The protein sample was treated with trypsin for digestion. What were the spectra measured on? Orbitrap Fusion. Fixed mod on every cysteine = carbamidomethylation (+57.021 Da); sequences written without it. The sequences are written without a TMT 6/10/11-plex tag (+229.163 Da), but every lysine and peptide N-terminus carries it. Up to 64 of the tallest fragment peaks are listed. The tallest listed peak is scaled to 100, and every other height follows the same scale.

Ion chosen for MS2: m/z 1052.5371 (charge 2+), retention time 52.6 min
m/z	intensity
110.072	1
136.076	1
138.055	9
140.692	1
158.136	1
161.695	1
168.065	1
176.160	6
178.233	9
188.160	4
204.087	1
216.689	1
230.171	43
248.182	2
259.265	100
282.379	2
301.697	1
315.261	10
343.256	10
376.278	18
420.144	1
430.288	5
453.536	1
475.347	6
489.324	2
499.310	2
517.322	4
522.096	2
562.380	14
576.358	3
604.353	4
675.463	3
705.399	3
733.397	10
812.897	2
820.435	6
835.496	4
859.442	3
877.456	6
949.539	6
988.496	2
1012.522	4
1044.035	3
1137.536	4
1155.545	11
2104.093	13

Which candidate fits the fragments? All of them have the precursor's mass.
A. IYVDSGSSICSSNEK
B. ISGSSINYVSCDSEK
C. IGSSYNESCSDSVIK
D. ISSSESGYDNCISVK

D, which is ISSSESGYDNCISVK.

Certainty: 99%
Interpreted peaks: 136.076: imm. Y, 230.171: cleaved tag, 315.261: a1, 343.256: b1, 376.278: y1, 430.288: b2, 475.347: y2, 489.324: a3, 499.310: b3-H2O, 517.322: b3, 562.380: y3, 576.358: a4, 604.353: b4, 675.463: y4, 705.399: a5, 733.397: b5, 820.435: b6, 835.496: y5, 859.442: b7-H2O, 877.456: b7, 949.539: y6, 1044.035: prec-NH3++, 1137.536: b9-H2O, 1155.545: b9